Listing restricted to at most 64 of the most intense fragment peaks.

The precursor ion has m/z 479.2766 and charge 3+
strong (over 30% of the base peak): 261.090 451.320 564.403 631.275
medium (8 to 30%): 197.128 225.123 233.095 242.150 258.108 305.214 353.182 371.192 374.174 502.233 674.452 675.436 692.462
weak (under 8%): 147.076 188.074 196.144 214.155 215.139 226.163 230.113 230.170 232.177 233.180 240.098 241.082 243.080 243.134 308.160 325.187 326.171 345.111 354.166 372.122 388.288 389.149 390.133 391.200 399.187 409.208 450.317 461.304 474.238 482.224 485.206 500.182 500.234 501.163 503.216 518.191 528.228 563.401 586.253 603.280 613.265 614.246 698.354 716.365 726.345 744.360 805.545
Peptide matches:
1. MELQEIQLK(tmtpro) - 65%
2. MEIQEIQLK(tmtpro) - 30%
Mass alone cannot separate the I and L versions.
Matched peaks (first sequence):
| m/z | ion |
|---|---|
| 214.155 | int LQ-CO |
| 215.139 | int EL-CO |
| 225.123 | int EL-H2O |
| 226.163 | y_1++ |
| 230.113 | int QE-CO |
| 233.095 | a_2 |
| 240.098 | int QE-H2O |
| 242.150 | int LQ |
| 243.080 | b_2-H2O |
| 243.134 | int EL |
| 258.108 | int QE |
| 261.090 | b_2 |
| 305.214 | cleaved tag |
| 353.182 | int ELQ-H2O |
| 371.192 | int ELQ |
| 374.174 | b_3 |
| 451.320 | y_1 |
| 474.238 | a_4 |
| 485.206 | b_4-NH3 |
| 500.234 | int ELQE |
| 502.233 | b_4 |
| 564.403 | y_2 |
| 603.280 | a_5 |
| 613.265 | b_5-H2O |
| 614.246 | b_5-NH3 |
| 631.275 | b_5 |
| 674.452 | y_3-H2O |
| 675.436 | y_3-NH3 |
| 692.462 | y_3 |
| 716.365 | a_6 |
| 726.345 | b_6-H2O |
| 744.360 | b_6 |
| 805.545 | y_4 |

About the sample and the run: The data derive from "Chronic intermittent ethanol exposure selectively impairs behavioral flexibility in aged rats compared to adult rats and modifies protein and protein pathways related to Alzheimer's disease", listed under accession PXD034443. Species sampled: Rattus norvegicus. Recorded for this sample: material: hippocampus; time: young adult (8 weeks old at start); tmt mix: ethanol gavage and water gavage rats; fraction: 18. Digestion protease: trypsin. The instrument used was Q Exactive HF.